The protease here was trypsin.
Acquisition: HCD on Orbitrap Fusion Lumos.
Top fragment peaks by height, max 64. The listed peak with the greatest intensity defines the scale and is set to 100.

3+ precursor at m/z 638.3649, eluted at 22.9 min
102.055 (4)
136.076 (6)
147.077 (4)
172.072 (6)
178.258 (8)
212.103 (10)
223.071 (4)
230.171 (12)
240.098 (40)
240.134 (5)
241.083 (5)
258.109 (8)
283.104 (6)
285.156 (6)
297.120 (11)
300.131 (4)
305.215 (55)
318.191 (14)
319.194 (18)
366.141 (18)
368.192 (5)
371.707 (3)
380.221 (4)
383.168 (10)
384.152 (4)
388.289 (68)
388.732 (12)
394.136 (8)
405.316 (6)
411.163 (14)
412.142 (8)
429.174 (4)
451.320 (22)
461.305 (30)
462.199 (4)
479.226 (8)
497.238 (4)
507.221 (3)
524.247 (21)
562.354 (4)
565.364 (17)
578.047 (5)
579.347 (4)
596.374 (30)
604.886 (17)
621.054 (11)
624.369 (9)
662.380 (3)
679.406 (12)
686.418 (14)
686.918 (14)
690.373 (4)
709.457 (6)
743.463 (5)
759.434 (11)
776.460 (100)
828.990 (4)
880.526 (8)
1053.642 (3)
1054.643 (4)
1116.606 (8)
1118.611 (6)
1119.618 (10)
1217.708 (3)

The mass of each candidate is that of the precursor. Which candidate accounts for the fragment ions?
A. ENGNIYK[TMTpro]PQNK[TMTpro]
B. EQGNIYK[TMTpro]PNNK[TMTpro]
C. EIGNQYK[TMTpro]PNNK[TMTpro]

B fits best. Compare the matched b and y ions: 2 for A, 9 for B and 7 for C.

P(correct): 99%
Marked peaks:
ion	m/z
y1	451.320
y2	565.364
y3	679.406
y4	776.460
y4^2+	388.732
y5^2+	604.886
y6^2+	686.418
b2	258.109
b4	429.174
y3-NH3	662.380
y4-NH3	759.434
y4-NH3^2+	380.221
y5-NH3^2+	596.374
b2-H2O	240.098
b2-NH3	241.083
b3-H2O	297.120
b4-H2O	411.163
b4-NH3	412.142
b5-H2O	524.247
b7-H2O	1119.618
a1	102.055
int(GN)	172.072
int(PN)	212.103
int(GNI)	285.156
int(QGN)	300.131
int(IYK[TMTpro])	709.457
imm Y	136.076
tag ion	305.215
y6^2+ M+1	686.918